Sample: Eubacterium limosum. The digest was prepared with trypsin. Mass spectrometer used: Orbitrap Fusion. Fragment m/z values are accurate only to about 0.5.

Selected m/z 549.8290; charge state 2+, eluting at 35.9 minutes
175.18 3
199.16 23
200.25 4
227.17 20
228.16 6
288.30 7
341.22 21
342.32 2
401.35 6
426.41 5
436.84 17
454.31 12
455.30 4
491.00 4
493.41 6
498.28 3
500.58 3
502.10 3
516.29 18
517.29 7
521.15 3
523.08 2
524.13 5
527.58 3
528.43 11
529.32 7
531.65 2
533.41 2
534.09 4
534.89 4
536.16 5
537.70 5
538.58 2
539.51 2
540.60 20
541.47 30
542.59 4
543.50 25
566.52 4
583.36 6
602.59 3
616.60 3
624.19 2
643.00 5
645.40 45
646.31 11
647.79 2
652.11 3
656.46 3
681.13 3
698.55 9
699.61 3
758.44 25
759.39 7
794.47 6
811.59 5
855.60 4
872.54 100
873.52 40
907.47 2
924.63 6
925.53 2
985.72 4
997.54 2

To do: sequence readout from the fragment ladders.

The precursor, m/z 549.8290 with charge state 2+, has neutral mass 1097.643 Da.

y ladder, read from the C-terminal end, beginning with water plus a proton (19.018):
y1 175.18: +156.16 = R
y2 288.30: +113.12 = L/I
y3 401.35: +113.05 = L/I
y4 516.29: +114.94 = D
y5 645.40: +129.11 = E
y6 758.44: +113.04 = L/I
y7 872.54: +114.10 = N
From the end of the y ladder to the whole peptide (MH+): 226.11 = possibly E + P, or L/I + L/I (order not shown)

We read the b series from the N-terminus, starting from a proton (1.007):
b2 227.17: +226.16 = possibly E + P, or L/I + L/I (order not shown)
b3 341.22: +114.05 = N
b4 454.31: +113.09 = L/I
b5 583.36: +129.05 = E
b6 698.55: +115.19 = D
b7 811.59: +113.04 = L/I
b8 924.63: +113.04 = L/I
Delta (MH+ - H2O - last b): 156.01 = R

Sequence with mass gaps: {226.16}NLEDLLR. Mass does not tell L from I, so L stands for either.

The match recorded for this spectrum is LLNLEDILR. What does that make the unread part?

The gap of 226.16 is LL, calculated 226.168.
Total: 1097.644 Da calculated, 1097.643 Da from the precursor.

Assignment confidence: very high, 99%
Peak annotations: y1 at 175.18, a2 at 199.16, b2 at 227.17, y2 at 288.30, b3 at 341.22, y3 at 401.35, y7(2+) at 436.84, b4 at 454.31, b4 iso1 at 455.30, y4-H2O at 498.28, y4 at 516.29, y4 iso1 at 517.29, b5 at 583.36, y5 at 645.40, y5 iso1 at 646.31, b6 at 698.55, b6 iso1 at 699.61, y6 at 758.44, y6 iso1 at 759.39, b7-NH3 at 794.47, b7 at 811.59, y7 at 872.54, y7 iso1 at 873.52, b8-NH3 at 907.47, b8 at 924.63, b8 iso1 at 925.53